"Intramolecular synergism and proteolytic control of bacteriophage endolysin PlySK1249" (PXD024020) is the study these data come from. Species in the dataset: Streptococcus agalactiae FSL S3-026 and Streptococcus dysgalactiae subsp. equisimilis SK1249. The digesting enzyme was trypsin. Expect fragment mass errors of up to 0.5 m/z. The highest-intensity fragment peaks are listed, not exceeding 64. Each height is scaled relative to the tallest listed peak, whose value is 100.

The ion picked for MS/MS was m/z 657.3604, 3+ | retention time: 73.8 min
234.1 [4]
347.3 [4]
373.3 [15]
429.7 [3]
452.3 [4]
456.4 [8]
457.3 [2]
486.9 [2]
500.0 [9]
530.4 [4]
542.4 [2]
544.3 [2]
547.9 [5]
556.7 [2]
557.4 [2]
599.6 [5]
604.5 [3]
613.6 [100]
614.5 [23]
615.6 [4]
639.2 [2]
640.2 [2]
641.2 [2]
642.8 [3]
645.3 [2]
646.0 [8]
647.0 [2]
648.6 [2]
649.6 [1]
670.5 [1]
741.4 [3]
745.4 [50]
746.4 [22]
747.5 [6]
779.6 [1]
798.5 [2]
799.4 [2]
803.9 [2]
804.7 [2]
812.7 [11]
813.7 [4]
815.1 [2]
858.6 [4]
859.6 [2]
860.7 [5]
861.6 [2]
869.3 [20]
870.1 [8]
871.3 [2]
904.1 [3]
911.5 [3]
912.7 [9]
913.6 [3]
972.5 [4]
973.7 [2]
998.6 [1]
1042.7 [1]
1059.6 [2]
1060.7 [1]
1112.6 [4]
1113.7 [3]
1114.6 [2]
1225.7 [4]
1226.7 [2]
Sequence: PALGISMAGLSNLPSDVISK - 99%
Modifications: none; Elemental formula: C86H148N22O28S; Monoisotopic mass: 1969.0554 Da; Precursor error: +2.0 ppm; Intensity explained: 73%; Order not shown by the fragments: P1-I5, S6-A8, P14-V17
Fragment matches:
* 234.1 = y2 +SK
* 347.3 = y3 +I
* 745.4 = y7
* 373.3 = y7 2+
* 858.6 = y8 +L
* 972.5 = y9 +N
* 486.9 = y9 2+
* 1059.6 = y10 +S
* 530.4 = y10 2+
* 452.3 = b5
* 741.4 = b8 +SMA
* 798.5 = b9 +G
* 911.5 = b10 +L
* 456.4 = b10 2+
* 500.0 = b11 2+ +S
* 1112.6 = b12 +N
* 556.7 = b12 2+
* 1225.7 = b13 +L
* 613.6 = b13 2+
* 812.7 = b17 2+
* 869.3 = b18 2+ +I
* 912.7 = b19 2+ +S
* 547.9 = b12-H2O 2+
* 604.5 = b13-H2O 2+
* 746.4 = y7 isotope
* 859.6 = y8 isotope
* 973.7 = y9 isotope
* 1060.7 = y10 isotope
* 1113.7 = b12 isotope
* 1226.7 = b13 isotope